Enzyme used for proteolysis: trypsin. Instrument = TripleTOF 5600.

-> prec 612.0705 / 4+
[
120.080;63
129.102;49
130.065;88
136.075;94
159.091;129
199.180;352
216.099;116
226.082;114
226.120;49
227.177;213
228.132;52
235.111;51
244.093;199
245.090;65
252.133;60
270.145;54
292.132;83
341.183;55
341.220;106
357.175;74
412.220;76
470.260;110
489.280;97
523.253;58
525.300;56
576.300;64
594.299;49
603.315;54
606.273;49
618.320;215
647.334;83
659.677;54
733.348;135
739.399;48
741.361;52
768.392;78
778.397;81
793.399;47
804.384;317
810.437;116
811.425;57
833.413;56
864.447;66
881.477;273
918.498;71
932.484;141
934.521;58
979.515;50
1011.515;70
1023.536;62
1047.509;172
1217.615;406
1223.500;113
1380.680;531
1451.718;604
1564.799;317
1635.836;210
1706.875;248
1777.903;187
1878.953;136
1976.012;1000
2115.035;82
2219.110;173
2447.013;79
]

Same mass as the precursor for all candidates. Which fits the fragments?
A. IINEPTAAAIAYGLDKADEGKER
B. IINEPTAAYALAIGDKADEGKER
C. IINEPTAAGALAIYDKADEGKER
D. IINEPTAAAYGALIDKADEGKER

A.

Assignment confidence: confident, 99%
Fragment ions: 136.075 (Imm-Y), 199.180 (a2), 216.099 (internal-NE-CO), 226.082 (internal-NE-H2O), 227.177 (b2), 244.093 (internal-NE), 252.133 (internal-PTA-H2O), 270.145 (internal-PTA), 292.132 (internal-AYG), 341.183 (internal-PTAA), 341.220 (b3), 357.175 (internal-INE), 412.220 (internal-PTAAA), 470.260 (b4), 489.280 (y4), 525.300 (internal-PTAAAI), 618.320 (y5), 733.348 (y6), 739.399 (b7), 804.384 (y7), 810.437 (b8), 864.447 (b9-NH3), 881.477 (b9), 932.484 (y8), 1047.509 (y9), 1217.615 (y11), 1380.680 (y12), 1451.718 (y13), 1564.799 (y14), 1635.836 (y15), 1706.875 (y16), 1777.903 (y17), 1878.953 (y18), 1976.012 (y19), 2219.110 (y21)